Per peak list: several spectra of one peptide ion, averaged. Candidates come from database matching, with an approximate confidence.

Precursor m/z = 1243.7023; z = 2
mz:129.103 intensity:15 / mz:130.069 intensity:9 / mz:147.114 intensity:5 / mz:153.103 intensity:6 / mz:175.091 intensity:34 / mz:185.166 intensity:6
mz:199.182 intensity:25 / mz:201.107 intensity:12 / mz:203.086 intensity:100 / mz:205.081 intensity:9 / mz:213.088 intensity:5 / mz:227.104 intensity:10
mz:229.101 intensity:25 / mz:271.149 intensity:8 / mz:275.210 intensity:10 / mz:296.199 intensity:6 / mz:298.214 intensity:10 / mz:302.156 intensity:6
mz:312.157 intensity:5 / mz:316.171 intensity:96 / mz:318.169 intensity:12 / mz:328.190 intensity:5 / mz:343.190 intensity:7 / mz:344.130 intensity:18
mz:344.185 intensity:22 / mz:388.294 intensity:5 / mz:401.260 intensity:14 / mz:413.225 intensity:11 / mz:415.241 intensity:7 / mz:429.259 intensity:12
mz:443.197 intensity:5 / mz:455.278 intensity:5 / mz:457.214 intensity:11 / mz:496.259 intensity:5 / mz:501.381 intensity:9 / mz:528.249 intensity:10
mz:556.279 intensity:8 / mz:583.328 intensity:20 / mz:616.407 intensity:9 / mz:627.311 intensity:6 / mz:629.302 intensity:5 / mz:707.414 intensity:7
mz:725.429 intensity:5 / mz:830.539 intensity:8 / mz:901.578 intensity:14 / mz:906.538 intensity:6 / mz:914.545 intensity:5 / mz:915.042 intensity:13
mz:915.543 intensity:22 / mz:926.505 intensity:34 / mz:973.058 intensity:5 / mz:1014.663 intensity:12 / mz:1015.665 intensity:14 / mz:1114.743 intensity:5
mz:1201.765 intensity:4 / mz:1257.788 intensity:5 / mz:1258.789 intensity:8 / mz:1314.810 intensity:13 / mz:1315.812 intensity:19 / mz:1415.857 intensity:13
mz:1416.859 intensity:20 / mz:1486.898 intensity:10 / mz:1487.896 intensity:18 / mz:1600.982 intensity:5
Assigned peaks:
m/z 129.103: y1-H2O
m/z 147.114: y1
m/z 175.091: a2
m/z 203.086: b2
m/z 213.088: int DP
m/z 275.210: y2
m/z 298.214: int ALI
m/z 312.157: int VDP
m/z 316.171: b3
m/z 328.190: int IVD
m/z 388.294: y3
m/z 401.260: a4
m/z 429.259: b4
m/z 501.381: y4
m/z 616.407: y5
m/z 830.539: y7
m/z 901.578: y8
m/z 1014.663: y9
m/z 1015.665: y9 iso1
m/z 1257.788: y12
m/z 1258.789: y12 iso1
m/z 1314.810: y13
m/z 1315.812: y13 iso1
m/z 1415.857: y14
m/z 1416.859: y14 iso1
m/z 1486.898: y15
m/z 1487.896: y15 iso1
Candidates: {"MALIVDPM[Oxidation]LATGGSVIATIDLLKK": 0.99}
Modified residues: oxidation on M8 | Chemical formula: C111H196N26O33S2 | Theoretical neutral mass: 2485.3900 Da | Intensity explained: 56% | Bond coverage: 15 of 23 | Protein: Uracil phosphoribosyltransferase (upp, P0A8F0) | Protein's organism: Escherichia coli | Residues whose order the peaks leave open: M1-A2, V5-L9, G13-V15, T18-I19

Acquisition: Sample species: Escherichia coli. Fragmentation by HCD.